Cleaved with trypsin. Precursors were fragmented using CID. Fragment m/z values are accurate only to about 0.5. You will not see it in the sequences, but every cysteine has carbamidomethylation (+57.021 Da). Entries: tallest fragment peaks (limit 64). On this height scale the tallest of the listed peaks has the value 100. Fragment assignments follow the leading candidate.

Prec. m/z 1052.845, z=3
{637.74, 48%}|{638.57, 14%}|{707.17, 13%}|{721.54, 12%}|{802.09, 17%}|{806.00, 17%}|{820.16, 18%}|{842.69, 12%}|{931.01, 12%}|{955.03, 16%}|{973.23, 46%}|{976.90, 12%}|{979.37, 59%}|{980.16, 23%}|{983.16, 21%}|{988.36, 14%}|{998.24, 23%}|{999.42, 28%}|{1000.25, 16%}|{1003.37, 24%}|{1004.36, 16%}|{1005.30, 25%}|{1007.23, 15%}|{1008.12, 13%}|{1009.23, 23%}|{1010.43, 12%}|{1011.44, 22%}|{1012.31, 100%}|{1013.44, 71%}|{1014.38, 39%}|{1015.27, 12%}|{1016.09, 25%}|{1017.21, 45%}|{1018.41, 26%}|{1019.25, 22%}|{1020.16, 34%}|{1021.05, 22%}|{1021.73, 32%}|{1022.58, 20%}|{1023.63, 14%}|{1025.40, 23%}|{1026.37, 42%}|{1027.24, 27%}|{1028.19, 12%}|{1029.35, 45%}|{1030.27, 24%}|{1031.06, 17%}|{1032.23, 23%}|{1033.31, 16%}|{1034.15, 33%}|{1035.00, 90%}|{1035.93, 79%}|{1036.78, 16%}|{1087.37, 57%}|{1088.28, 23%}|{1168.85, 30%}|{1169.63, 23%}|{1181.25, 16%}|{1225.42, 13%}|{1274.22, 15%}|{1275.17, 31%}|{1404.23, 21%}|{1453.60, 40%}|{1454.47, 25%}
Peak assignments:
- y16(2+), 806.00
- y18(2+) +SY, 931.01
- y19(2+) +P, 979.37
- y22(2+) +YSE, 1168.85
- y24(2+) +VI, 1275.17
- y27(2+) +VEE, 1453.60
- b6, 707.17
- y21(2+) or b20(2+), 1087.37
Rank 1: IHVEEVIYSEPSYPAPAPPPPHSEAEGEK [good, 90%]
Modifications: none
Formula: C143H210N34O47
Share of listed intensity explained: 15%
Neutral mass: 3155.513 Da
Order not fixed by the main ion series: I1-H2, V3-E5, Y8-E10, S12-Y13, P14-K29